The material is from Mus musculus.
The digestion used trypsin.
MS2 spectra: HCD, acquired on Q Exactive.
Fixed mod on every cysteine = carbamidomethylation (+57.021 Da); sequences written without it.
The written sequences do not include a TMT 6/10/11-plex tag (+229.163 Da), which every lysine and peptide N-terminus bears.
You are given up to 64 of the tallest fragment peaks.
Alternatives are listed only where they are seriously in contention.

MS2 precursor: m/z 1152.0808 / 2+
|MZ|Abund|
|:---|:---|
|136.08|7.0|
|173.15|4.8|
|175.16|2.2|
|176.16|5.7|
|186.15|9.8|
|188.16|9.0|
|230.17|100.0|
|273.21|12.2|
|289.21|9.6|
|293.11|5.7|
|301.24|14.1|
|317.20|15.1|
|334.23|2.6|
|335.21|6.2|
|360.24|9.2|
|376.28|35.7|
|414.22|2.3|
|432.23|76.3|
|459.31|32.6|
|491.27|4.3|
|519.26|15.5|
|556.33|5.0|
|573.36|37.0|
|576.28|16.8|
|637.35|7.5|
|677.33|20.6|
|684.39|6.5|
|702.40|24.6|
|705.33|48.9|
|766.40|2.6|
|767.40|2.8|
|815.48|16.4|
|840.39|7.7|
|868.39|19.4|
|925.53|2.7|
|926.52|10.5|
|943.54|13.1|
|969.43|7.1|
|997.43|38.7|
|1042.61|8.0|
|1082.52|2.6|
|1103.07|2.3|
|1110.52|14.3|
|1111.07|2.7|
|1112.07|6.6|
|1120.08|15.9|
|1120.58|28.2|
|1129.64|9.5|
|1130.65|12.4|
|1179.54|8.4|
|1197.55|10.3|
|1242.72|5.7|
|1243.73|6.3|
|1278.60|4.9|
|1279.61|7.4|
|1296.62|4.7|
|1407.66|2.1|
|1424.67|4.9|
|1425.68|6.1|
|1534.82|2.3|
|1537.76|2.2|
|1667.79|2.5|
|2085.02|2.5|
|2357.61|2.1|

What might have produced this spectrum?
#1 SDSGEYELSVQIENM[Oxidation]K 99%

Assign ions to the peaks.
230.17,cleaved tag
432.23,b2
705.33,b5
997.43,b7
573.36,y3-CH4SO
376.28,y1
459.31,y2-CH4SO
1120.58,precursor-CH4SO 2+ 13C
702.40,y4-CH4SO
677.33,a5
868.39,b6
576.28,b4
815.48,y5-CH4SO
1120.08,precursor-CH4SO 2+
519.26,b3
317.20,b1
1110.52,b8
943.54,y6-CH4SO
1130.65,y8-CH4SO 13C
1197.55,b9
289.21,a1
1129.64,y8-CH4SO
1179.54,b9-H2O
1042.61,y7-CH4SO
840.39,a6
637.35,y3
1279.61,b10-H2O 13C
969.43,a7
136.08,imm(Y)
1425.68,b11 13C
293.11,internal EY
1424.67,b11
1278.60,b10-H2O
1296.62,b10
491.27,a3
1082.52,a8
766.40,y4
1534.82,y11-CH4SO
414.22,b2-H2O
1537.76,b12
1407.66,b11-NH3

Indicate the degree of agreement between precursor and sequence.
The calculated m/z equals 1152.0775; accordingly, the error equals +2.9 ppm.

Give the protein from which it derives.
Myosin-binding protein C, fast-type (Mybpc2, Q5XKE0), residues 900 to 915.